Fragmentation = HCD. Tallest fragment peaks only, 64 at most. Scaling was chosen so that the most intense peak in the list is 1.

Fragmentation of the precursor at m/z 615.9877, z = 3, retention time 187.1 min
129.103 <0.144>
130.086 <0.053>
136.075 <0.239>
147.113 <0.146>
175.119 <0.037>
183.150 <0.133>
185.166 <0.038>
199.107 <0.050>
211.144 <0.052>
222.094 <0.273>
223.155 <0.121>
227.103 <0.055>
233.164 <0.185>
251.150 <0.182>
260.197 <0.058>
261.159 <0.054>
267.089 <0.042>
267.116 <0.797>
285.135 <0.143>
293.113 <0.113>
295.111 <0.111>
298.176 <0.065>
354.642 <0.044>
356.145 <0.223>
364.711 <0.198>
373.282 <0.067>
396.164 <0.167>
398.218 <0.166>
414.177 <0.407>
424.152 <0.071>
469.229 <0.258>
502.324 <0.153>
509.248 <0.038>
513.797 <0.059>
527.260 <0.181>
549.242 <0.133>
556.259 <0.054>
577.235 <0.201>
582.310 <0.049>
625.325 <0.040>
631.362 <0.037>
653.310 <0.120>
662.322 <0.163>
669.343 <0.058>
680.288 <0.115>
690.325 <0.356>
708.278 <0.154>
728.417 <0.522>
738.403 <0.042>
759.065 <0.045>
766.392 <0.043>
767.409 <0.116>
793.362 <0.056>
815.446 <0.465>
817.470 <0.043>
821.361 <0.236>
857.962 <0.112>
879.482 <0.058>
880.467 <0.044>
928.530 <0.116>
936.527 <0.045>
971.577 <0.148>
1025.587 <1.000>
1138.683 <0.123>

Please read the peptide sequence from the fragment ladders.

With m/z 615.9877 and charge 3+, the precursor has a neutral mass of 1844.941 Da.

For the y series, read from the C-terminus and start from water plus a proton (19.018):
y1 147.113: +128.095 = K
y2 260.197: +113.084 = L/I
y3 373.282: +113.085 = L/I
y4 502.324: +129.042 = E
y5 631.362: +129.038 = E
y6 728.417: +97.055 = P
y7 815.446: +87.029 = S
y8 928.530: +113.084 = L/I
y9 1025.587: +97.057 = P
y10 1138.683: +113.096 = L/I
Taking the last y ion from MH+ leaves 707.27 = an unassigned stretch

In the b series, reading runs from the N-terminus and begins at a proton (1.007):
b2 295.111: +294.104 = a gap consistent with F + M(+15.99), or M + Y
b3 424.152: +129.041 = E
b5 708.278: +284.126 = a gap consistent with F + H
b6 821.361: +113.083 = L/I

Reading, N- to C-terminus: [gap 294.104]E[gap 284.126]LPLSPEELLK (unresolved stretches are given as masses). Any L could be I.

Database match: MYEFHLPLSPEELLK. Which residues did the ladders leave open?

294.104 Da is MY, whose residues add up to 294.104.
284.126 Da is FH, whose residues add up to 284.127.
Whole peptide: calculated 1844.938 Da, measured 1844.941.

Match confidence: 99%
Annotation: 129.103 (y1-H2O); 130.086 (y1-NH3); 136.075 (immonium Y); 147.113 (y1); 183.150 (LP-CO internal); 199.107 (PE-CO internal); 211.144 (LP internal); 223.155 (HL-CO internal); 227.103 (PE internal); 251.150 (HL internal); 260.197 (y2); 267.116 (a2); 285.135 (FH internal); 293.113 (YE internal); 295.111 (b2); 298.176 (PLS internal); 354.642 (b5++); 356.145 (PEE internal); 364.711 (y6++); 373.282 (y3); 396.164 (EFH-H2O internal); 398.218 (FHL internal); 414.177 (EFH internal); 424.152 (b3); 469.229 (PEEL internal); 502.324 (y4); 527.260 (EFHL internal); 577.235 (YEFH internal); 582.310 (PEELL internal); 631.362 (y5); 653.310 (PLSPEE internal); 680.288 (a5); 708.278 (b5); 728.417 (y6); 767.409 (y13-H2O++); 793.362 (a6); 815.446 (y7); 821.361 (b6); 857.962 (y14++); 928.530 (y8); 1025.587 (y9); 1138.683 (y10)